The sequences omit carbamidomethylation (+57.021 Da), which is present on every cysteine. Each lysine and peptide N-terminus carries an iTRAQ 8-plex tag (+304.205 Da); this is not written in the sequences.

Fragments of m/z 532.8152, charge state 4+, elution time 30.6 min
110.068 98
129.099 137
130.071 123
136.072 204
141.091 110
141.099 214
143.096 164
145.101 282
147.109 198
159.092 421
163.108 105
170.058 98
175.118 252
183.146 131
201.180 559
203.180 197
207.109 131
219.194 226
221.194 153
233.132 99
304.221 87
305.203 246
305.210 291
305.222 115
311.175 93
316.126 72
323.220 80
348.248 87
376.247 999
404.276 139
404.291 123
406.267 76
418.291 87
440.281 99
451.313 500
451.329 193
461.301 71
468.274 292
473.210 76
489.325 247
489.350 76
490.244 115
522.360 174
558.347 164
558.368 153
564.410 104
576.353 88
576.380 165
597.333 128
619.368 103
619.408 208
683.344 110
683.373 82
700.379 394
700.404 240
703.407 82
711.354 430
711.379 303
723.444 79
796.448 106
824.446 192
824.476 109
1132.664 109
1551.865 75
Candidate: AISFSSVKPIWER, 99%
Modified residues: only the fixed ones; Chemical formula: C85[13C]14H158N24[15N]2O25; Mass error: +0.7 ppm; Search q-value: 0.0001; Species: Arachis hypogaea
Peaks accounted for: 159.092: Imm-W | 175.118: y1 | 305.210: whole tag | 348.248: a1 | 376.247: b1 | 473.210: y3-NH3 | 489.325: b2 | 490.244: y3 | 558.347: b3-H2O | 619.408: int(SVK) | 683.344: y5-NH3 | 700.379: y5 | 703.407: y9^2+ | 723.444: b4 | 1132.664: y6

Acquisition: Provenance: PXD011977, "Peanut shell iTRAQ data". The sample was prepared from Arachis hypogaea. Sample conditions: run type: fraction series; material: shell; extract: high-pH reversed-phase peptide fraction; itraq channels: mixed treatment conditions. Protein cleavage by trypsin. Instrument = TripleTOF 5600.